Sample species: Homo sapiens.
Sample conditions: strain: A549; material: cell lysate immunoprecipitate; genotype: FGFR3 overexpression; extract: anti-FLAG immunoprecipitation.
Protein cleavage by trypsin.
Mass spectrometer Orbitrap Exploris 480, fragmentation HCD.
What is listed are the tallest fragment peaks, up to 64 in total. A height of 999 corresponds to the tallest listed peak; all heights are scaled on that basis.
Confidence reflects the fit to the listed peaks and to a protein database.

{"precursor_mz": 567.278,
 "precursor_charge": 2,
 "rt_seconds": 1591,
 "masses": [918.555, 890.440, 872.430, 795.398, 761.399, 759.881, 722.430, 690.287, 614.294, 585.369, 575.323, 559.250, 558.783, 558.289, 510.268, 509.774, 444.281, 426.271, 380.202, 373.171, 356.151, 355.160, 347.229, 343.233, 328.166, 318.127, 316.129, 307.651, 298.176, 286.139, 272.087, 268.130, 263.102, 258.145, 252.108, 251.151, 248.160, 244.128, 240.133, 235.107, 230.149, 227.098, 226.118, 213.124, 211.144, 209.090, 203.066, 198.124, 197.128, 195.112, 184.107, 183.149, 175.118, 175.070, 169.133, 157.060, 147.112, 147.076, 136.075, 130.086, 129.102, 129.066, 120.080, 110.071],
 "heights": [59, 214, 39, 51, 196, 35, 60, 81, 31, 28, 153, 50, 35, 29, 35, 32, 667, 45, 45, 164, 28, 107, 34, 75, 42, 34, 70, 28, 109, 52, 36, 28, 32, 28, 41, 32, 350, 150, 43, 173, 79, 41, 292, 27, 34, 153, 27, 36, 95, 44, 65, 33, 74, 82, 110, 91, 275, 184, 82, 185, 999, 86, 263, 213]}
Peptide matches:
1) KEDWNNVTK (good)
Modifications: none
Formula: C49H76N14O17
Calculated monoisotopic mass: 1132.5513 Da
Share of listed intensity explained: 37%
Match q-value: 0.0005
Source protein: Voltage-gated delayed rectifier potassium channel KCNH5 (KCNH5, Q8NCM2)
Residues: 825-833
Order not shown by the fragments: K1-E2
Fragment assignments:
mz,ion
129.102,y1-H2O
130.086,y1-NH3
147.112,y1
230.149,a2
240.133,b2-H2O
248.160,y2
258.145,b2
347.229,y3
355.160,b3-H2O
373.171,b3
559.250,b4
575.323,y5
761.399,y6
Likely also present: SSDFEDSAHLMQPVHNKPVK, 4+, precursor 567.28. Ions: b2 175.070, y3 343.233, y5 585.369, y6 722.430, y8 918.555